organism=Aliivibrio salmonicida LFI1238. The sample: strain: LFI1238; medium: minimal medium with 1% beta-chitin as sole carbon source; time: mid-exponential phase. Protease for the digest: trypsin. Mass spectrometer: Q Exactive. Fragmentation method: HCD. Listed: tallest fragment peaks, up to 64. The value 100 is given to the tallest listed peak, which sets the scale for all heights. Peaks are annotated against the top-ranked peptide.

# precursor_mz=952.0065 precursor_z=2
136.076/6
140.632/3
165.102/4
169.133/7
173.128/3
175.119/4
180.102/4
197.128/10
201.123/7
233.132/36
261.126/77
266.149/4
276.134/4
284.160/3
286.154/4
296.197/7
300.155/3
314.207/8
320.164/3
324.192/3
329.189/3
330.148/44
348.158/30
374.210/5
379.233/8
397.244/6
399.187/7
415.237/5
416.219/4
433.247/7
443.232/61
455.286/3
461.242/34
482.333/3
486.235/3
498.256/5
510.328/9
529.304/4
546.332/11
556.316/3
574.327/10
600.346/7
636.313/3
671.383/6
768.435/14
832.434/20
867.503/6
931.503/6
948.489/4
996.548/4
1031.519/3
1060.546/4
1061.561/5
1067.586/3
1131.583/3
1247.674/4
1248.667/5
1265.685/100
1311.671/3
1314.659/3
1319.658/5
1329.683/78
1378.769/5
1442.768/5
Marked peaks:
175.12	y1+
636.31	y5+
832.43	y7+
931.50	y8+
1060.55	y9+
1131.58	y10+
1329.68	y12+
1442.77	y13+
261.13	b2+
348.16	b3+
461.24	b4+
574.33	b5+
671.38	b6+
768.44	y7-CH4SO+
867.50	y8-CH4SO+
996.55	y9-CH4SO+
1067.59	y10-CH4SO+
1265.69	y12-CH4SO+
1311.67	y12-H2O+
1378.77	y13-CH4SO+
197.13	b2-CH4SO+
284.16	b3-CH4SO+
330.15	b3-H2O+
397.24	b4-CH4SO+
443.23	b4-H2O+
510.33	b5-CH4SO+
556.32	b5-H2O+
233.13	a2+
320.16	a3+
433.25	a4+
546.33	a5+
173.13	internal LS-CO
201.12	internal LS
296.20	internal VPV
300.16	internal AEV
314.21	internal LSL
399.19	internal PTAE
498.26	internal PTAEV
Possible peptides:
- M[Oxidation]LSLIPTAEVPVTNM[Oxidation]VR (0.99)
Molecular formula: C82H143N21O26S2; Calculated monoisotopic mass: 1901.9955 Da; Bonds covered: 11 of 16; Species: Aliivibrio salmonicida; Observed mass: 1901.998 Da; Order taken from the database: M1-L2, P11-V12, T13-V16